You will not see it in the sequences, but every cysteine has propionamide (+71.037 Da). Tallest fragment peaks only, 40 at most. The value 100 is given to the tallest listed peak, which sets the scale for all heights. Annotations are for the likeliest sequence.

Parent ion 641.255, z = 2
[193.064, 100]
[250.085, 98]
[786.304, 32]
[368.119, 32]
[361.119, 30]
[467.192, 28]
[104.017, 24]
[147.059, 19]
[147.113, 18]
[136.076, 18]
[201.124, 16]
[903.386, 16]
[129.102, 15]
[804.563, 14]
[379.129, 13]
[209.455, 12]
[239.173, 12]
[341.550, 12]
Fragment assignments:
193.064 y1
250.085 y2
379.129 y3
368.119 b3
467.192 b4
903.386 b8
361.119 y3-H2O
786.304 b7-H2O
136.076 Y immonium
Peptide: DHDVSSYVEGC (confidence 0.99)
Elemental formula: C52H76N14O22S; Calculated mass: 1280.4979 Da; Bond coverage: 5 of 10; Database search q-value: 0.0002; Observed mass: 1280.495 Da

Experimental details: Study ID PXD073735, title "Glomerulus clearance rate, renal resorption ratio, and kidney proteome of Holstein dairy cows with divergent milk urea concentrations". Organism(s): Bos taurus. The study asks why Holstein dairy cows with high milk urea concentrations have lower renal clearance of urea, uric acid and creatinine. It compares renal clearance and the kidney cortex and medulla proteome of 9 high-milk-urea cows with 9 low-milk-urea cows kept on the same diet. Conditions of this sample: strain: German Holstein; material: kidney cortex and medulla; medium: total mixed ration, 15% crude protein. Protein cleavage by trypsin. The data come from Q Exactive HF.